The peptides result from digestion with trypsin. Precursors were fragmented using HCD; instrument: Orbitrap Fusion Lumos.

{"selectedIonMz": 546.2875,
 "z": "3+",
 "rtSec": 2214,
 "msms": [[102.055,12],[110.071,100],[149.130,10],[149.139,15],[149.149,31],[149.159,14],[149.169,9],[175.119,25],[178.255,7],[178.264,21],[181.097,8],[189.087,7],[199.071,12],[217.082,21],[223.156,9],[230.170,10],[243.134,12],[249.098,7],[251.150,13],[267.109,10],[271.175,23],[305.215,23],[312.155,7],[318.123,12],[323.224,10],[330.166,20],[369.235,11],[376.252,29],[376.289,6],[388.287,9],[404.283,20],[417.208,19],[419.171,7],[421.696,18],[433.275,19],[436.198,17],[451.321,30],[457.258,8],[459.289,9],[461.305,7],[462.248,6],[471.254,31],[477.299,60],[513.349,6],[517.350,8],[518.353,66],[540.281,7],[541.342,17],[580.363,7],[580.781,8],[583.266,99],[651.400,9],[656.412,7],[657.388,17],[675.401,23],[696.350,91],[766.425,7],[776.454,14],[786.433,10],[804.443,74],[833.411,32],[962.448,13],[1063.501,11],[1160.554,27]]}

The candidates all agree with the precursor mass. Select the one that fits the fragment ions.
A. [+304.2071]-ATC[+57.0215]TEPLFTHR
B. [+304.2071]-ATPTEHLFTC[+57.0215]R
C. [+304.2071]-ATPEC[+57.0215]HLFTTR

B, [+304.2071]-ATPTEHLFTC[+57.0215]R.

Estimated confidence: 99%
Peak annotations: 110.071 imm H; 583.266 y4; 696.350 y5; 804.443 b5; 477.299 b2; 833.411 y6; 471.254 b6²⁺; 376.252 b1; 1160.554 y9; 175.119 y1; 305.215 intact tag; 675.401 b4; 417.208 y6²⁺; 436.198 y3; 657.388 b4-H2O; 776.454 a5; 251.150 HL internal; 962.448 y7; 102.055 imm E; 318.123 y2-NH3; 1063.501 y8; 786.433 b5-H2O; 267.109 EH internal; 459.289 b2-H2O; 223.156 HL-CO internal; 580.781 y9²⁺; 249.098 EH-H2O internal; 419.171 y3-NH3; 540.281 parent-H2O³⁺; 462.248 b6-H2O²⁺